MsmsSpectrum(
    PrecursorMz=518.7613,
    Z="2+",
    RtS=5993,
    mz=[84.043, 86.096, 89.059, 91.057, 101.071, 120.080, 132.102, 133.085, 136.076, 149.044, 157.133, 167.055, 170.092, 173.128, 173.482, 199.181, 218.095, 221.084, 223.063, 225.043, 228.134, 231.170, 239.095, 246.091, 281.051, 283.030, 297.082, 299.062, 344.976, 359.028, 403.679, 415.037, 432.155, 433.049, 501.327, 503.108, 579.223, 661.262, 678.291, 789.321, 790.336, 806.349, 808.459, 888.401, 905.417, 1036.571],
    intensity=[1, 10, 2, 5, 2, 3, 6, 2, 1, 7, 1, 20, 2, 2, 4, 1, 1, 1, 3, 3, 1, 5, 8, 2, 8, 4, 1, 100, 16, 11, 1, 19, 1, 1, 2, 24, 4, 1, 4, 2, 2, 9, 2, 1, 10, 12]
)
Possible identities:
1) NMADFVQVL | 0.99
Mods: none; Theoretical neutral mass: 1035.5059 Da; Precursor error: +2.1 ppm; Explained intensity: 19%; Cleavages seen: 6 of 8; From protein: Cyclin-dependent kinase 13 (CDK13, Q14004); Taxon: Homo sapiens; Order not shown by the fragments: N1-M2, A3-D4
Peak annotations: 84.043 = immonium Q-NH3, 86.096 = immonium L/I, 101.071 = immonium Q, 120.080 = immonium F, 132.102 = y1, 218.095 = a2, 231.170 = y2, 246.091 = b2, 432.155 = b4, 579.223 = b5, 661.262 = b6-NH3, 678.291 = b6, 789.321 = b7-NH3, 806.349 = b7, 905.417 = b8

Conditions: The biological material was derived from Homo sapiens. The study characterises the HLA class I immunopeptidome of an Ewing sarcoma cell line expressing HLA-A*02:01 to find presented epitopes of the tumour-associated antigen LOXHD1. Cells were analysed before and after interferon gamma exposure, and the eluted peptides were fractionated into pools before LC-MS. Experimental condition: run type: fraction series; strain: SK-N-MC expressing HLA-A*02:01; material: cells; health: Ewing sarcoma; treatment: untreated; extract: HLA class I peptides (bb7.2 immunoprecipitation); fraction: 2. Digestion: none; peptides measured without protease treatment. Instrument | Orbitrap Fusion.